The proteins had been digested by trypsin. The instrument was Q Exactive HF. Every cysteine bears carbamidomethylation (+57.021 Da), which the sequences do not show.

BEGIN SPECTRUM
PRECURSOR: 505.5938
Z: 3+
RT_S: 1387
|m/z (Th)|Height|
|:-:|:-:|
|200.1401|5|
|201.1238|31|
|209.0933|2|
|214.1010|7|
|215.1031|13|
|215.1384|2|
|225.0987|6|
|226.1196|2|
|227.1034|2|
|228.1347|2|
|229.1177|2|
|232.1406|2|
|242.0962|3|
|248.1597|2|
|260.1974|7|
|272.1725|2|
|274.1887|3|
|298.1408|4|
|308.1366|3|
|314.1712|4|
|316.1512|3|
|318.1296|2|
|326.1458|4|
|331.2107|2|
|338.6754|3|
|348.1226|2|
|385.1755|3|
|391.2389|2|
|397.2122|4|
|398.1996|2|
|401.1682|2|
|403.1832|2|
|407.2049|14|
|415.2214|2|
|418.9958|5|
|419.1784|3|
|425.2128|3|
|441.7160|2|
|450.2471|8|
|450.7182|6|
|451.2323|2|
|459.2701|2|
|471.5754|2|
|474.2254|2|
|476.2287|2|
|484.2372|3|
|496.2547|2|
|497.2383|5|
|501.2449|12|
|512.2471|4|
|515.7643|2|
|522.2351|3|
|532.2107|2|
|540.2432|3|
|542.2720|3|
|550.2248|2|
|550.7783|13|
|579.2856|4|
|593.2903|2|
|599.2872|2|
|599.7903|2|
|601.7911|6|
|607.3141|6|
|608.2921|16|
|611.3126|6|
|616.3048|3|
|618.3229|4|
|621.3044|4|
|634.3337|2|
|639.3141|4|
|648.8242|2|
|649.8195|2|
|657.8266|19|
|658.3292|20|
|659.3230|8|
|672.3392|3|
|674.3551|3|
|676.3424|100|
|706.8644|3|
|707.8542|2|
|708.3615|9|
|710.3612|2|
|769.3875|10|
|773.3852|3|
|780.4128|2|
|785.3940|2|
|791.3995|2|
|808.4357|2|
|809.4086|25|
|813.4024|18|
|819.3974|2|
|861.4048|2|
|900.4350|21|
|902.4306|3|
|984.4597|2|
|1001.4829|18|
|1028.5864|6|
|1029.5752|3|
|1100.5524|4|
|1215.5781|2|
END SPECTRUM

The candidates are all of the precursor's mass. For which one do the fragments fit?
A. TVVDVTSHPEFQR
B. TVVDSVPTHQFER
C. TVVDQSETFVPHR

Best fit: A

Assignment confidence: very high, 99%
Fragment matches:
- 201.12: b2
- 209.09: internal PE-H2O
- 215.10: internal VD
- 225.10: internal SH
- 227.10: internal PE
- 298.14: internal DVT-H2O
- 308.14: internal TSH-H2O
- 314.17: internal VVD
- 316.15: internal DVT
- 326.15: internal TSH
- 338.68: y5++
- 397.21: b4-H2O
- 398.20: y6-H2O++
- 403.18: internal DVTS
- 407.20: y6++
- 415.22: b4
- 425.21: internal VTSH
- 441.72: y7-H2O++
- 450.25: y3
- 450.72: y7++
- 501.24: y8++
- 550.78: y9++
- 579.29: y4
- 599.29: y10-H2O++
- 599.79: y10-H2O++ M+1
- 608.29: y10++
- 648.82: y11-H2O++
- 657.83: y11++
- 658.33: y5-H2O
- 659.32: y5-NH3
- 676.34: y5
- 813.40: y6
- 900.44: y7
- 984.46: y8-NH3
- 1001.48: y8
- 1100.55: y9
- 1215.58: y10